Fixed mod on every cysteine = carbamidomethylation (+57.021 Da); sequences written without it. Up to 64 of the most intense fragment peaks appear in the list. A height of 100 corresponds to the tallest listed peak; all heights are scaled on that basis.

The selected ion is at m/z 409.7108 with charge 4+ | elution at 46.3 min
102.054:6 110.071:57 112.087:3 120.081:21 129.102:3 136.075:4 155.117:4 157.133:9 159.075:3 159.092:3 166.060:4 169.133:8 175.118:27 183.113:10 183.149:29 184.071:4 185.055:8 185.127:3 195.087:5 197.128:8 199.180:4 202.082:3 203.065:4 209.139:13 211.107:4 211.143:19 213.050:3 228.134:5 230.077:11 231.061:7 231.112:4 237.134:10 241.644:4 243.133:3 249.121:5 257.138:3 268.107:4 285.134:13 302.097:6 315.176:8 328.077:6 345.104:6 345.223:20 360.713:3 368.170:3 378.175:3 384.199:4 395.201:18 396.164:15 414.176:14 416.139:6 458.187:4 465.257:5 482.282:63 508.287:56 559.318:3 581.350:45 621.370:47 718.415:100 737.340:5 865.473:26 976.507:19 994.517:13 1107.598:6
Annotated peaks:
- 102.054: imm E
- 110.071: imm H
- 112.087: imm R-NH3
- 120.081: imm F
- 157.133: int. AI-CO
- 175.118: y1
- 185.127: int. AI
- 195.087: int. HG
- 202.082: int. ND-CO
- 203.065: int. DD-CO
- 209.139: int. HV-CO
- 211.107: b2-NH3
- 228.134: b2
- 230.077: int. ND
- 231.061: int. DD
- 237.134: int. HV
- 241.644: y4++
- 243.133: int. IE
- 257.138: int. FH-CO
- 285.134: int. FH
- 302.097: int. DDA
- 345.104: int. NDD
- 345.223: y3
- 384.199: int. FHV
- 396.164: int. EFH-H2O
- 414.176: int. EFH
- 416.139: int. NDDA
- 458.187: b4
- 465.257: y4-NH3
- 482.282: y4
- 581.350: y5
- 718.415: y6
- 865.473: y7
- 976.507: y8-H2O
- 994.517: y8
- 1107.598: y9
Plausible peptides:
1. LNDDAIEFHVHGLR - high, 99%
PTMs: none | Calculated mass: 1634.8165 Da | Precursor mass error: -1.5 ppm | Intensity explained: 67% | Bonds covered: 10 of 13 | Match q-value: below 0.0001 | Neutral mass: 1634.814 Da

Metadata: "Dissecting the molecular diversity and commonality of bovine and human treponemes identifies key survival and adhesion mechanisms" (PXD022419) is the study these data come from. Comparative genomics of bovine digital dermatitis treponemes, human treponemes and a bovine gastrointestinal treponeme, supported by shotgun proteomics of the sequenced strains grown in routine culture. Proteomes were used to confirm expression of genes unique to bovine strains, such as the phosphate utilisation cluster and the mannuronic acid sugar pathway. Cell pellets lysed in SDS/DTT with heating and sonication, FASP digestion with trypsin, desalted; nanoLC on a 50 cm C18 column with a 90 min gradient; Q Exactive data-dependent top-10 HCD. Recorded for this sample: material: cell pellet. Digestion was done with trypsin. Note that the instrument was Q Exactive.